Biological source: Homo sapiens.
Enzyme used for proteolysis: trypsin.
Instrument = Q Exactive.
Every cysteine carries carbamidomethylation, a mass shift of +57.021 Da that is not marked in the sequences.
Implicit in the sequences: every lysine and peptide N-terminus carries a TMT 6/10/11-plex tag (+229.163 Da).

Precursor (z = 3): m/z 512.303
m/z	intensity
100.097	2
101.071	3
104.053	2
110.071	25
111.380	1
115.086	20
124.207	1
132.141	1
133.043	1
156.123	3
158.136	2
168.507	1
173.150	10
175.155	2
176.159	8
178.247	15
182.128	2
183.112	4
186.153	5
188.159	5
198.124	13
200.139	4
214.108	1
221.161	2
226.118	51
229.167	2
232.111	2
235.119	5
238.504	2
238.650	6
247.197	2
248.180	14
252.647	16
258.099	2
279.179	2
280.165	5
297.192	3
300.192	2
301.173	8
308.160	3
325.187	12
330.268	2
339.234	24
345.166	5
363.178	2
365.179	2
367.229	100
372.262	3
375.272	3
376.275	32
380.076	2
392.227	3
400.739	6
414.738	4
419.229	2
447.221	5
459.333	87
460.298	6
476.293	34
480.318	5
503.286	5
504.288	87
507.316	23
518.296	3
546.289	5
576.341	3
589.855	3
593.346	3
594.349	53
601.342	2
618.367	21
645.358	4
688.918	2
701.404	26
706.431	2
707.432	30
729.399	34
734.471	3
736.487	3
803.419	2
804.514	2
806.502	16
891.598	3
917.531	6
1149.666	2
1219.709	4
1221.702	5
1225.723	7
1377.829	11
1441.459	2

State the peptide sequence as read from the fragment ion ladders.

Given a precursor m/z of 512.303 and a charge of 3+, the neutral mass equals 1533.887 Da.

y series, read from the C-terminus, beginning at water plus a proton (19.018):
y1 376.275: +357.257 = K(+229.16)
y2 507.316: +131.041 = M
y3 594.349: +87.033 = S
y4 707.432: +113.083 = L/I
y5 806.502: +99.070 = V
Last y ion to MH+: 728.39 = an open gap

Starting from a proton (1.007), the b series reads from the N-terminus:
b1 367.229: +366.222 = H with the terminal +229.16
b2 504.288: +137.059 = H
b3 601.342: +97.054 = P
b4 729.399: +128.057 = Q

Peptide match HHPQVLSMK; calc. mass 1533.886 Da. The ladders do not distinguish L from I.

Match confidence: 0.99
Interpreted peaks:
ion	m/z
b1	367.229
b2	504.288
y3	594.349
internal PQ	226.118
a2	476.293
b4	729.399
y1	376.275
y4	707.432
a4	701.404
imm H	110.071
a1	339.234
y2	507.316
y5	806.502
b2++	252.647
internal PQ-CO	198.124
internal PQV	325.187
b3++	301.173
y6-NH3	917.531
internal HP	235.119
b5++	414.738
y3-H2O	576.341
imm Q	101.071
internal HPQ	363.178
b3	601.342
internal VLS	300.192
imm M	104.053